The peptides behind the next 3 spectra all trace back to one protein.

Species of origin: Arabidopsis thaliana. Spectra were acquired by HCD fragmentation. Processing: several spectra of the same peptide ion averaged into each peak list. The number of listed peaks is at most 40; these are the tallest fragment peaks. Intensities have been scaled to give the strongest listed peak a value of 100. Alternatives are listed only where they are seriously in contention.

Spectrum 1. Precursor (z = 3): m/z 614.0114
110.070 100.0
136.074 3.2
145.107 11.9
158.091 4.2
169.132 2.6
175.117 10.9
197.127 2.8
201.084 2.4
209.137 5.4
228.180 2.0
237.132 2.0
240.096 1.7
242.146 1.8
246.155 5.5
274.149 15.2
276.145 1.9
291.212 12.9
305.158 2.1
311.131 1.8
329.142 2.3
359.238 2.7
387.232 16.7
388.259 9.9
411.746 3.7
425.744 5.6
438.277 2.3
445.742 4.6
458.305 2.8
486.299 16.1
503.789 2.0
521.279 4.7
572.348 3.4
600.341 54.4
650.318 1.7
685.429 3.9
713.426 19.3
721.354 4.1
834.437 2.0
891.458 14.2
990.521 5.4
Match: (+144.10)-EIVNIHVGLAEQAFR
Confidence: 0.99
Interpreted peaks: 175.12: y1; 521.28: y4; 650.32: y5; 721.35: y6; 834.44: y7; 891.46: y8; 990.52: y9; 274.15: b1; 387.23: b2; 486.30: b3; 600.34: b4; 713.43: b5; 425.74: b6^2+; 503.79: b8^2+; 158.09: y1-NH3; 305.16: y2-NH3; 246.16: a1; 359.24: a2; 458.31: a3; 572.35: a4; 685.43: a5; 201.08: AE internal; 209.14: HV-CO internal; 237.13: HV internal; 242.15: GLA internal; 311.13: AEQ-H2O internal; 329.14: AEQ internal; 110.07: immonium H; 145.11: tag ion

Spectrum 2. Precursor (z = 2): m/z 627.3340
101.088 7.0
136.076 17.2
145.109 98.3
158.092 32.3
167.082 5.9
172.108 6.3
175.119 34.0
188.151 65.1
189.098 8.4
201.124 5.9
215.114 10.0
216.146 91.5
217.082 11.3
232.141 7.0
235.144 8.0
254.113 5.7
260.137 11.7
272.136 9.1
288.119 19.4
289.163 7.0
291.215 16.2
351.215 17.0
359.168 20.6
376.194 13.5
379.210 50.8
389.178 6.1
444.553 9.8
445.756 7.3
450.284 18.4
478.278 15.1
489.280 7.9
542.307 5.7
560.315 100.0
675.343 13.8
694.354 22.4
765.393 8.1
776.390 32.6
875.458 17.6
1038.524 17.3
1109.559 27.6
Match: (+144.10)-AYVTDALSGGR
Confidence: 0.99
Interpreted peaks: 175.12: y1; 232.14: y2; 289.16: y3; 376.19: y4; 489.28: y5; 560.32: y6; 675.34: y7; 776.39: y8; 875.46: y9; 1038.52: y10; 216.15: b1; 379.21: b2; 478.28: b3; 694.35: b5; 765.39: b6; 158.09: y1-NH3; 215.11: y2-NH3; 272.14: y3-NH3; 359.17: y4-NH3; 542.31: y6-H2O; 188.15: a1; 351.22: a2; 450.28: a3; 201.12: VT internal; 217.08: TD internal; 288.12: TDA internal; 136.08: immonium Y; 145.11: tag ion

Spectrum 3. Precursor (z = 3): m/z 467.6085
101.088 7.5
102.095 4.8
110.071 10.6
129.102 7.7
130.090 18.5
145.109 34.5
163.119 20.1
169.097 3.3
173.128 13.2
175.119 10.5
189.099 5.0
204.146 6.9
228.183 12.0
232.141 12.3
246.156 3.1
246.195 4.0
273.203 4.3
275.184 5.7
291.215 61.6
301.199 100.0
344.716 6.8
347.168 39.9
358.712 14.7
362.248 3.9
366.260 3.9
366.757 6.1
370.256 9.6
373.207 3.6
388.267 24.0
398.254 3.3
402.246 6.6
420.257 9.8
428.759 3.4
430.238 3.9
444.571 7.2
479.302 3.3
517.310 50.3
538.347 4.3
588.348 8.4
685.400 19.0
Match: (+144.10)-SDPK(+144.10)PAPEK(+144.10)
Confidence: 0.99
Interpreted peaks: 291.22: y1; 420.26: y2; 517.31: y3; 588.35: y4; 685.40: y5; 479.30: y6^2+; 232.14: b1; 347.17: b2; 358.71: b4^2+; 273.20: y1-H2O; 402.25: y2-H2O; 204.15: a1; 169.10: PA internal; 370.26: PK(+144.10) internal; 538.35: PK(+144.10)PA internal; 145.11: tag ion

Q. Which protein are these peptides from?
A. Protein TIC110, chloroplastic (TIC110, Q8LPR9).

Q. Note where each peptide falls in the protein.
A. AYVTDALSGGR (429-439), EIVNIHVGLAEQAFR (767-781), SDPKPAPEK (971-979).

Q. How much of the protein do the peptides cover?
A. Coverage 3% (35/1016 residues).